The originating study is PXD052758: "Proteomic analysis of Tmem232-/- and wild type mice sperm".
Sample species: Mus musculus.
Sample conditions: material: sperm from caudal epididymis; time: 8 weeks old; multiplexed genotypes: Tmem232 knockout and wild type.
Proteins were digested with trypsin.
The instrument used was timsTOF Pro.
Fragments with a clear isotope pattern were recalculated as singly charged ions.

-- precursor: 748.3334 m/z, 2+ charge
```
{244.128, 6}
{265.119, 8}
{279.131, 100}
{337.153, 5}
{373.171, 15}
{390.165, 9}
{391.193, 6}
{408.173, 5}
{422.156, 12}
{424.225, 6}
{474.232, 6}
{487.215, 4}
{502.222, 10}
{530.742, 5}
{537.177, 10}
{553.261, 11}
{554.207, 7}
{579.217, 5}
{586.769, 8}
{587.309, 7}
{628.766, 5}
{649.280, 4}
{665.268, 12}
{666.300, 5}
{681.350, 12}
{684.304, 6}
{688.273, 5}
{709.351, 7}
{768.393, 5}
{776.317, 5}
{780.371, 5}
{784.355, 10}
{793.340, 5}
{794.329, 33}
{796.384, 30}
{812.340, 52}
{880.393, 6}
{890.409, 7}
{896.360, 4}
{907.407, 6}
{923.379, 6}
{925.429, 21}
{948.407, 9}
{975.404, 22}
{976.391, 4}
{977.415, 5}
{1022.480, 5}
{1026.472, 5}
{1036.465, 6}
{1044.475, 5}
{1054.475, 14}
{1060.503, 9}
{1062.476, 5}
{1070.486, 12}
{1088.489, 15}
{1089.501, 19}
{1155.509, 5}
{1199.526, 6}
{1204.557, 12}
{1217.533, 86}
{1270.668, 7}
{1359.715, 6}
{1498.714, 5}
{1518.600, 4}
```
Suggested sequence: YEEDKFYLEPY
Match confidence: 99%
Modifications: none
Monoisotopic mass: 1494.6555 Da
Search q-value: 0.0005
Source protein: Cytochrome b-c1 complex subunit 7 (Uqcrb, Q9D855)
Protein positions: 84-94
Protein's organism: Mus musculus
Precursor neutral mass: 1494.652 Da
Cleavage: one end was not made by the enzyme
Stretches of unproven order: Y1-E3, P10-Y11
Fragment annotation: 279.131 -> y2, 408.173 -> y3, 422.156 -> b3, 537.177 -> b4, 665.268 -> b5, 812.340 -> b6, 975.404 -> b7, 1088.489 -> b8, 1217.533 -> b9, 390.165 -> y3-H2O, 666.300 -> y5-H2O, 794.329 -> b6-H2O, 1070.486 -> b8-H2O, 1199.526 -> b9-H2O, 649.280 -> b10-NH3++, 265.119 -> a2, 244.128 -> DK internal, 373.171 -> EDK internal, 391.193 -> DKF internal, 553.261 -> FYLE internal, 1089.501 -> b8 isotope